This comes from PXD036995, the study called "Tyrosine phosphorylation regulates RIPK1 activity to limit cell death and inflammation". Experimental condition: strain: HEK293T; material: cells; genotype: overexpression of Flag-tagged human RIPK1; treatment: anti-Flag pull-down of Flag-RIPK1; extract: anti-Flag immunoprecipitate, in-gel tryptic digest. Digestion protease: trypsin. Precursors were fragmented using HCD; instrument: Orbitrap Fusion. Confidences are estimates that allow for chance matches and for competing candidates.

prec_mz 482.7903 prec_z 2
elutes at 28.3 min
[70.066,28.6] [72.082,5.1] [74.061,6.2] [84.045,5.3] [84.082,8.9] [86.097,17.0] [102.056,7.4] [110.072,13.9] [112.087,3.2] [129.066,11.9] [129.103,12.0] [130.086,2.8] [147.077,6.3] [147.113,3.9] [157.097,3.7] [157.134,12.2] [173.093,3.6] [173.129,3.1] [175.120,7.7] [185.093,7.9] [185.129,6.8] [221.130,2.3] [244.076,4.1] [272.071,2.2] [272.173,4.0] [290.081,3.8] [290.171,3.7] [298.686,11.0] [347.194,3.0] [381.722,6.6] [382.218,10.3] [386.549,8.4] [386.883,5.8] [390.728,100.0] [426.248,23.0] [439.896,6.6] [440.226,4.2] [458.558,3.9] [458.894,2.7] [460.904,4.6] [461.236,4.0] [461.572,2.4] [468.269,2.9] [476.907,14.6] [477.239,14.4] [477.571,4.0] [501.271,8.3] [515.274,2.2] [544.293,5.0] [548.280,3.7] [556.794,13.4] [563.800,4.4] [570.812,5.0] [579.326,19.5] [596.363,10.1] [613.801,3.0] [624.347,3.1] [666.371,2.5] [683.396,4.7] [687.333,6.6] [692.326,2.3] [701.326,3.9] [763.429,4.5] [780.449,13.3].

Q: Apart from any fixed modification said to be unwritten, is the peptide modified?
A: No, there is none to report.

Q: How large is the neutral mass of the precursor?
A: Multiplying (m/z − 1.00728) by 2 gives a neutral mass of 963.566 Da.

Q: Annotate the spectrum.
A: 175.120 y1; 272.173 y2; 596.363 y5; 298.686 y5(2+); 683.396 y6; 780.449 y7; 390.728 y7(2+); 426.248 y8(2+); 185.129 b2; 290.171 y5-NH3(2+); 666.371 y6-NH3; 763.429 y7-NH3; 381.722 y7-H2O(2+); 382.218 y7-NH3(2+); 157.134 a2; 157.097 PS-CO internal; 185.093 PS internal; 70.066 P immonium; 86.097 L/I immonium; 112.087 R-NH3 immonium

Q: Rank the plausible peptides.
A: LAPSPARPR
Estimated confidence: firm, 99%
Not ruled out: none in contention